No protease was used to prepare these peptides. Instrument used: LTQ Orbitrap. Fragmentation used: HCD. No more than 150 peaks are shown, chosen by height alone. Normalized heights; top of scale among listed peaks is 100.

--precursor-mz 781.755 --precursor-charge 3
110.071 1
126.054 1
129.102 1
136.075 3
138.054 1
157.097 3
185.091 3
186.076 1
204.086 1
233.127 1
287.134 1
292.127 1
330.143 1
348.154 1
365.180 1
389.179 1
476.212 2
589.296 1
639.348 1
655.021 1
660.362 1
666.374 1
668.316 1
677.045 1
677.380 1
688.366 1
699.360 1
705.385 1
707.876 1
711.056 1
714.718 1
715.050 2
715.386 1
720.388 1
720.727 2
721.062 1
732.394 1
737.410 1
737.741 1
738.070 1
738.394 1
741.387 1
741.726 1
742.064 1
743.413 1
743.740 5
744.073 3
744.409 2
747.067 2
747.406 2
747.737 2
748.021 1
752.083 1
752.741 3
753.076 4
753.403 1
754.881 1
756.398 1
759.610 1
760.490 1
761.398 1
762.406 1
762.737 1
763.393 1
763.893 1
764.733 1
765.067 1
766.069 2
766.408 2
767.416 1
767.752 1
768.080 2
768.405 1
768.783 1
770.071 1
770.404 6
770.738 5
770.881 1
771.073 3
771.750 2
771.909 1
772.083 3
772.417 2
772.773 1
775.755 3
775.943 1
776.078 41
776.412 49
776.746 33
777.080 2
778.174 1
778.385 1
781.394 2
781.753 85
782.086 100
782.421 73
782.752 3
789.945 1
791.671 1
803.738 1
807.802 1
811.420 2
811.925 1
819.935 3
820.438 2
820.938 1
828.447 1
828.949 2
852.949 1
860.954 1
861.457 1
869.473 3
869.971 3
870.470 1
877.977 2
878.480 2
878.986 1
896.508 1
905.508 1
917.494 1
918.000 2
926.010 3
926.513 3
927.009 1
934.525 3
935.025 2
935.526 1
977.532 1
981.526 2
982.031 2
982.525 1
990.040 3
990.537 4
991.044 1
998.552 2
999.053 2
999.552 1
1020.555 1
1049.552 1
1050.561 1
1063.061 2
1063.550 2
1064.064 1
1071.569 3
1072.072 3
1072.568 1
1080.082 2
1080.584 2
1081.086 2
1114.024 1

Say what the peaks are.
{"110.071": "imm(H)", "136.075": "imm(Y)", "157.097": "a2", "185.091": "b2", "204.086": "y4-17^2", "287.134": "y3", "292.127": "internal YQ", "330.143": "b3-18", "348.154": "b3", "389.179": "internal PYQ", "476.212": "b4", "589.296": "b5", "639.348": "y11^2", "688.366": "b6", "699.360": "y12-17^2", "707.876": "y12^2", "720.388": "y18^3", "720.727": "y18^3 iso1", "721.062": "y18^3 iso2", "752.741": "y19^3", "753.076": "y19^3 iso1", "763.393": "y13-17^2", "763.893": "y13-17^2 iso1", "771.909": "y13^2", "775.755": "precursor-18^3", "776.078": "precursor-17^3", "776.412": "precursor-17^3 iso1", "776.746": "precursor-17^3 iso2", "777.080": "precursor-17^3 iso3", "781.753": "precursor^3", "782.086": "precursor^3 iso1", "782.421": "precursor^3 iso2", "782.752": "precursor^3 iso3", "789.945": "b13^2", "819.935": "y14-17^2", "820.438": "y14-17^2 iso1", "820.938": "y14-17^2 iso2", "828.447": "y14^2", "828.949": "y14^2 iso1", "869.473": "y15-17^2", "869.971": "y15-17^2 iso1", "870.470": "y15-17^2 iso2", "877.977": "y15^2", "878.480": "y15^2 iso1", "878.986": "y15^2 iso2", "896.508": "b15^2", "926.010": "y16-17^2", "926.513": "y16-17^2 iso1", "927.009": "y16-17^2 iso2", "934.525": "y16^2", "935.025": "y16^2 iso1", "935.526": "y16^2 iso2", "990.040": "y17-17^2", "990.537": "y17-17^2 iso1", "991.044": "y17-17^2 iso2", "998.552": "y17^2", "999.053": "y17^2 iso1", "999.552": "y17^2 iso2", "1020.555": "b17-17^2", "1071.569": "y18-17^2", "1072.072": "y18-17^2 iso1", "1072.568": "y18-17^2 iso2", "1080.082": "y18^2", "1080.584": "y18^2 iso1", "1081.086": "y18^2 iso2"}

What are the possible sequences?
1. SPYQLVLQHSRLRGRQHGPN: confident